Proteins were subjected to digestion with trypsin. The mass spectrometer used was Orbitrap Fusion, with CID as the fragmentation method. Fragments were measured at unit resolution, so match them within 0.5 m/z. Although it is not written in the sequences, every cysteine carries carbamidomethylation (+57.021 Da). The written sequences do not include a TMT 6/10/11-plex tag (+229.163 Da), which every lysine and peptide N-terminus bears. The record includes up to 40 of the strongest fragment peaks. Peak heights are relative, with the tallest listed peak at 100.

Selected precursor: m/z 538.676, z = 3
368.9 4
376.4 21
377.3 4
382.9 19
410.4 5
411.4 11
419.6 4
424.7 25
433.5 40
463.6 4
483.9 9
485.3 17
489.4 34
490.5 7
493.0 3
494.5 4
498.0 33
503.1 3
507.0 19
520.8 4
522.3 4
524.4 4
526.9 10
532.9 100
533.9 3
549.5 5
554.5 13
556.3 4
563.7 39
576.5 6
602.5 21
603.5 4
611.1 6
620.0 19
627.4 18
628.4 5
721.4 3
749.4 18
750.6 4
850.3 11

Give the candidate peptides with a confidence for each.
#1 AIAAAHTFLLK, probability 99%

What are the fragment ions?
376.4 [y1] | 377.3 [y1 13C] | 382.9 [b6++] | 433.5 [b7++] | 485.3 [b3] | 489.4 [y2] | 490.5 [y2 13C] | 494.5 [y6++] | 498.0 [b8-H2O++] | 507.0 [b8++] | 532.9 [precursor-H2O+++] | 554.5 [b9-H2O++] | 556.3 [b4] | 563.7 [b9++] | 602.5 [y3] | 603.5 [y3 13C] | 620.0 [b10++] | 627.4 [b5] | 628.4 [b5 13C] | 749.4 [y4] | 750.6 [y4 13C]

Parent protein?
Cartilage-associated protein (CRTAP, O75718), residues 164 to 174.

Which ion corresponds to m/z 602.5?
m/z 602.5 is y3: the last 3 residues (LLK), charge 1+.

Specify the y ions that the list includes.
y1, y2, y3, y4 and y6.